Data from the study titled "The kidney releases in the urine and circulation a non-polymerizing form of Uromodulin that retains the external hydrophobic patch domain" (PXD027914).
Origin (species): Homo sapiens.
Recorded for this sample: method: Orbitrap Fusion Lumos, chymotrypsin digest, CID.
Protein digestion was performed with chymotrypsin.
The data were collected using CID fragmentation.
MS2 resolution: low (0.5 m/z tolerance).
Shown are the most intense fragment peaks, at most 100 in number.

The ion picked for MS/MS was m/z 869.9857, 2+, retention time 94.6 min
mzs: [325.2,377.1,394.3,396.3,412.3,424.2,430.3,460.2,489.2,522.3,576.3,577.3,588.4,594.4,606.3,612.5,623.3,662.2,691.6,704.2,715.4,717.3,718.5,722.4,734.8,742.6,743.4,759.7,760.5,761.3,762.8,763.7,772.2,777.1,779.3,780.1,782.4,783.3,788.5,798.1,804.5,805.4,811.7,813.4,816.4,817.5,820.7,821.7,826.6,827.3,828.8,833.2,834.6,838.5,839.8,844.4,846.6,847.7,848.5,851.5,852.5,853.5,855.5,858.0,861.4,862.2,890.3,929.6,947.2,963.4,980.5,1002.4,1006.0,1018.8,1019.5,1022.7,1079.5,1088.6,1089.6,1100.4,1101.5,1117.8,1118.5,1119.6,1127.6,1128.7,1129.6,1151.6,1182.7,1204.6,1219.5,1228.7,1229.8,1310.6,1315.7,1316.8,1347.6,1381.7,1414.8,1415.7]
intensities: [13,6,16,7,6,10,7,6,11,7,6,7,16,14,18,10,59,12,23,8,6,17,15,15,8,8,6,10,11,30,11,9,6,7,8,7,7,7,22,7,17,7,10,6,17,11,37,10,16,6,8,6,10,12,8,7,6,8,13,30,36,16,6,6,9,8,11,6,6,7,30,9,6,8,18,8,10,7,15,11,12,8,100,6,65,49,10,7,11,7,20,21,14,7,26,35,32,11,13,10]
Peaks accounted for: 489.2 = y4 | 588.4 = y5 | 717.3 = y6 | 816.4 = y7 | 929.6 = y8 | 1127.6 = y10 | 1228.7 = y11 | 1315.7 = y12 | 1414.8 = y13 | 820.7 = y15^2 | 325.2 = b3 | 424.2 = b4 | 1022.7 = b10 | 1151.6 = b11 | 594.4 = b6-H2O | 396.3 = a4 | 782.4 = a8 | 817.5 = y7 iso1 | 1128.7 = y10 iso1 | 1229.8 = y11 iso1 | 1415.7 = y13 iso1
Candidates, best first:
* VPQVSTPTLVEVSRNL [99%]
PTMs: none | Molecular formula: C76H131N21O25 | Precursor mass error: -3.2 ppm | Explained intensity: 27% | Bond coverage: 10 of 15 | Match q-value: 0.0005 | Organism: Homo sapiens | Measured neutral mass: 1737.957 Da | Cleavage: one end was not made by the enzyme | Order not fixed by the main ion series: P2-Q3, P7-T8, S13-L16